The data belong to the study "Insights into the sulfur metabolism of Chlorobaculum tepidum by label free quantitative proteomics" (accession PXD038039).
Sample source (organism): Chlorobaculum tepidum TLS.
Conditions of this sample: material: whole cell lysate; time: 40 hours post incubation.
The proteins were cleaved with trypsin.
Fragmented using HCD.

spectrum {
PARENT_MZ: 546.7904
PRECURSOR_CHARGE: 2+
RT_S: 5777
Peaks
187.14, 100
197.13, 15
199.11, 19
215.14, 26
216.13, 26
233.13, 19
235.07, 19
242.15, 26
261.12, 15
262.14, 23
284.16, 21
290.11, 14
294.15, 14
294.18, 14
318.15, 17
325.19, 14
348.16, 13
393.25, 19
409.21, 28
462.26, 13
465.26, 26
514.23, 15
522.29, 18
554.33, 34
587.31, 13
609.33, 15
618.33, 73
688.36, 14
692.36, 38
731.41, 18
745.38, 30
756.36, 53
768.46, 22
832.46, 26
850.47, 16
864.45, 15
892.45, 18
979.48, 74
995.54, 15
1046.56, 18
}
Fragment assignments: 233.13 -> a2 | 261.12 -> b2 | 294.15 -> y2 | 465.26 -> y8++ | 554.33 -> y5-CH4SO | 618.33 -> y5 | 731.41 -> y6 | 768.46 -> y7-CH4SO | 832.46 -> y7
Putative peptide: YPTLPNIM(ox)K (prob. 0.99)
Mods: oxidation on M8
Elemental formula: C50H81N11O14S
Error: -2.1 ppm
Share of listed intensity explained: 25%
Bond coverage: 5 of 8
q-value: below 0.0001
From protein: Electron transfer flavoprotein subunit beta (etfB, Q8KAL4)
Precursor neutral mass: 1091.566 Da
Stretches of unproven order: P5-I7, M8-K9